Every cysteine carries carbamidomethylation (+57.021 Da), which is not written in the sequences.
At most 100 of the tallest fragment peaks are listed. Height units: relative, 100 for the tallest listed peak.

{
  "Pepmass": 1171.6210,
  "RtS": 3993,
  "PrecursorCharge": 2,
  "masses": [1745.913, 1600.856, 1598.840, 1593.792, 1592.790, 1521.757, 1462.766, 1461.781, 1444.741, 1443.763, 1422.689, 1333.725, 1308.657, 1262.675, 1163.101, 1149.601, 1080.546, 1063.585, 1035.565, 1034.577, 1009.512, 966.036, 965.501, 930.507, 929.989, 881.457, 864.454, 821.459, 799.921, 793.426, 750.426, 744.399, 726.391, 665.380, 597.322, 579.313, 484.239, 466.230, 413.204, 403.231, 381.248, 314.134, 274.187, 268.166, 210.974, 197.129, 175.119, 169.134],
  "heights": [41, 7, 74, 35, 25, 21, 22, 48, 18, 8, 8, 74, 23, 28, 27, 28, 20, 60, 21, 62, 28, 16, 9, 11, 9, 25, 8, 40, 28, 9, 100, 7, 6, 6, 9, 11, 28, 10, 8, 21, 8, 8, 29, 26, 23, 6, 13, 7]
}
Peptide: SEPVALFHQALDNVAPHIEVR (prob. 99%)
PTMs: none | Calculated monoisotopic mass: 2341.2179 Da | Precursor error: +4.1 ppm | Explained intensity: 90% | Protein match: Small ribosomal subunit protein uS7 (rpsG, Q57CQ4) | Measured neutral mass: 2341.227 Da | Residues the ladder does not order: S1-E2, P16-I18
Labelled peaks: y1+ = 175.119 | y2+ = 274.187 | y3+ = 403.231 | y6+ = 750.426 | y7+ = 821.459 | y9+ = 1034.577 | y10+ = 1149.601 | y11+ = 1262.675 | y12+ = 1333.725 | y13+ = 1461.781 | y14+ = 1598.840 | y14++ = 799.921 | y15+ = 1745.913 | y16++ = 929.989 | y19++ = 1063.585 | b3+ = 314.134 | b4+ = 413.204 | b5+ = 484.239 | b6+ = 597.322 | b7+ = 744.399 | b8+ = 881.457 | b9+ = 1009.512 | b10+ = 1080.546 | b12+ = 1308.657 | b13+ = 1422.689 | b14+ = 1521.757 | b15+ = 1592.790 | y13-H2O+ = 1443.763 | y13-NH3+ = 1444.741 | y15-H2O++ = 864.454 | b5-H2O+ = 466.230 | b6-H2O+ = 579.313 | b7-H2O+ = 726.391 | parent-NH3++ = 1163.101 | int. PV-CO = 169.134 | int. PV = 197.129 | int. PVA = 268.166 | int. PVAL = 381.248 | int. PVALFH = 665.380 | b15+ iso1 = 1593.792

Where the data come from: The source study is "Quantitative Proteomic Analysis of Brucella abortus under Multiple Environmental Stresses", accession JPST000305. The sample under study is from Brucella abortus. Brucella abortus was exposed for 3 h to seven single stresses (serum, nutrient starvation, acid/heat/salt/osmotic, peroxide/nitric oxide, oxygen deficiency, iron limitation, polymyxin B) and a combined multi-stress, then compared with a control grown in tryptic soy broth. Label-free proteomics quantified the proteome changes, with two biological and two technical replicates per condition. Sample conditions: strain: 104-M; material: cells. Proteins were digested with trypsin. The mass spectrometer used for acquisition was Q Exactive.